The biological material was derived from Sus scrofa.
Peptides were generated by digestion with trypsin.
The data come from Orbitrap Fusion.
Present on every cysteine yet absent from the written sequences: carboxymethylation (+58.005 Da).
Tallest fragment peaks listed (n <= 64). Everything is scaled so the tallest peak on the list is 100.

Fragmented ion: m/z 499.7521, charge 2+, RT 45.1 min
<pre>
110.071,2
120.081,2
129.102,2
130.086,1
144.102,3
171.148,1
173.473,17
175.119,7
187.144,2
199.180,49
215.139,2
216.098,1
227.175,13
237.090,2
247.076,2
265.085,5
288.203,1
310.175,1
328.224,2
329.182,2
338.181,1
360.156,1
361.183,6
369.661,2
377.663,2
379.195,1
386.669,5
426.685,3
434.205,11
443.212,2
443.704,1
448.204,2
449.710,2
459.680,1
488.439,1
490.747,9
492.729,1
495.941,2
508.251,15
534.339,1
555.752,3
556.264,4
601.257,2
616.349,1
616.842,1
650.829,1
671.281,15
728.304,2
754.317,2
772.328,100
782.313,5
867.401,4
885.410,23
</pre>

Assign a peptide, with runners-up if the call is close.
{"ILTM[+31.9898]FGER": "good"}

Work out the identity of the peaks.
120.08 [immonium F]; 175.12 [y1]; 187.14 [int. LT-CO]; 199.18 [a2]; 215.14 [int. LT]; 227.18 [b2]; 237.09 [int. TM[+31.9898]-CO]; 247.08 [int. TM[+31.9898]-H2O]; 265.09 [int. TM[+31.9898]]; 328.22 [b3]; 361.18 [y3]; 377.66 [y6-H2O 2+]; 386.67 [y6 2+]; 434.21 [y7-H2O 2+]; 443.21 [y7 2+]; 490.75 [p-H2O 2+]; 508.25 [y4]; 671.28 [y5]; 754.32 [y6-H2O]; 772.33 [y6]; 867.40 [y7-H2O]; 885.41 [y7]

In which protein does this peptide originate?
GTPase, IMAP family member 4 (GIMAP4, A0A8D0I2N2), residues 136 to 143.

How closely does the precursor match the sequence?
Expected m/z 499.7524; deviation -0.6 ppm.

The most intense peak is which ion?
The peak at m/z 772.328 is y6: the last 6 residues (TMFGER), charge 1+.

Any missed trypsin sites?
The peptide contains none.